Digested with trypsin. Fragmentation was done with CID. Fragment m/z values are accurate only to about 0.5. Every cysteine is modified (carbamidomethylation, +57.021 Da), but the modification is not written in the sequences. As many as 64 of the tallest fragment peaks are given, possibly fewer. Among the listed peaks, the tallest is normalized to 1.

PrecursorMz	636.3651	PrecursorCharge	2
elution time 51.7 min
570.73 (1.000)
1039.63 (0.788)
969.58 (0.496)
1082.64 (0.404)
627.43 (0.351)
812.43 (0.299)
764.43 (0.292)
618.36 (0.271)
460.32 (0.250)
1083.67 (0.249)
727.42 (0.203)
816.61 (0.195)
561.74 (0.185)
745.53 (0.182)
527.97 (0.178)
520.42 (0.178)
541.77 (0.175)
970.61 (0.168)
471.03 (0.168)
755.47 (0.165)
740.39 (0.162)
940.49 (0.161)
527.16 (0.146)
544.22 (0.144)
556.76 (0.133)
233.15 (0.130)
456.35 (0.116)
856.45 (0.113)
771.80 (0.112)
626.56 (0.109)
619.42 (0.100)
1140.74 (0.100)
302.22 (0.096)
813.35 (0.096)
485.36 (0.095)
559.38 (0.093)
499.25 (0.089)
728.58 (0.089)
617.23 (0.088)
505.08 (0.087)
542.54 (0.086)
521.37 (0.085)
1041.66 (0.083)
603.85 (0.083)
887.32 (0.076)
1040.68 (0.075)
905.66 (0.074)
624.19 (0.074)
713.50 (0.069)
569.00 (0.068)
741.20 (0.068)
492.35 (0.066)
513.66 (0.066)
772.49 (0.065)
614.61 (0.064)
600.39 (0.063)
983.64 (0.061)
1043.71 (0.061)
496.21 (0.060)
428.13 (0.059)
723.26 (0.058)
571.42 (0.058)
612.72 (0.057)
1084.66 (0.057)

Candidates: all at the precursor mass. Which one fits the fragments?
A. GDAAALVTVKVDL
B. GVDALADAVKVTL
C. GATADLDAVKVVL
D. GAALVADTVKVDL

B
In terms of matched b and y ions, the counts are 4 for A, 15 for B, 5 for C and 3 for D.

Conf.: high, 99%
Peak labels:
y2	233.15
a5	428.13
b5	456.35
y4	460.32
b11++	520.42
b6	527.16
y5	559.38
b12++	570.73
b7-H2O	624.19
precursor-H2O++	627.43
b8	713.50
y7-H2O	727.42
y7-H2O iso1	728.58
y7	745.53
b9	812.43
b9 iso1	813.35
y8	816.61
b10	940.49
y10-NH3	983.64
b11	1039.63
b11 iso1	1040.68
b12	1140.74